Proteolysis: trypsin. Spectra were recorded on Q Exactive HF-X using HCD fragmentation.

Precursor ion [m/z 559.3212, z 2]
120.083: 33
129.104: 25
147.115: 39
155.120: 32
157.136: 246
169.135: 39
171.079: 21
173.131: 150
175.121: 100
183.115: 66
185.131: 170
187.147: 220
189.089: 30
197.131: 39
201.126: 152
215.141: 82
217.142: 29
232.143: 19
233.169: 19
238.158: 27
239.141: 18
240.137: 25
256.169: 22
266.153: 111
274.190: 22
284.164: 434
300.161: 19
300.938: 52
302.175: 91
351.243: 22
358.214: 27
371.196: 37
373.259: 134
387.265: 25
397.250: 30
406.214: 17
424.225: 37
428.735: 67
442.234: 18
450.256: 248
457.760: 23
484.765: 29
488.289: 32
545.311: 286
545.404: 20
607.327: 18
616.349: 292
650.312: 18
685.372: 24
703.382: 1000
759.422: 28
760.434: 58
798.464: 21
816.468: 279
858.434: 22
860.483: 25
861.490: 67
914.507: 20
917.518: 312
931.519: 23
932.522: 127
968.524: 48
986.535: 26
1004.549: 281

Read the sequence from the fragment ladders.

Neutral precursor mass: 1116.628 Da, from m/z 559.3212 at charge 2+.

Beginning at water plus a proton (19.018), read the y ions from the C-terminus:
y1 175.121: +156.103 = R
y2 274.190: +99.069 = V
y3 373.259: +99.069 = V
y4 488.289: +115.030 = D
y5 545.311: +57.022 = G
y6 616.349: +71.038 = A
y7 703.382: +87.033 = S
y8 816.468: +113.086 = L/I
y9 917.518: +101.050 = T
y10 1004.549: +87.031 = S
How far from the last y ion to MH+? 113.09 = L/I

b ions: N-terminus first, starting mass one proton (1.007):
b2 201.126: +200.119 = tentatively L/I + S, or T + V, order unknown
b3 302.175: +101.049 = T

The match is the peptide ISTLSAGDVVR. Its calculated mass is 1116.614 Da. The mass differences alone cannot distinguish L from I.

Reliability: firm
Interpreted peaks: 171.079: int(ST-H2O), 173.131: a2, 175.121: y1, 183.115: b2-H2O, 187.147: int(TL-CO), 189.089: int(ST), 197.131: int(TL-H2O), 201.126: b2, 215.141: int(TL), 274.190: y2, 284.164: b3-H2O, 300.161: y6-NH3++, 302.175: b3, 371.196: int(GDVV), 373.259: y3, 397.250: b4-H2O, 450.256: y9-H2O++, 488.289: y4, 545.311: y5, 616.349: y6, 685.372: y7-H2O, 703.382: y7, 798.464: y8-H2O, 816.468: y8, 917.518: y9, 986.535: y10-H2O, 1004.549: y10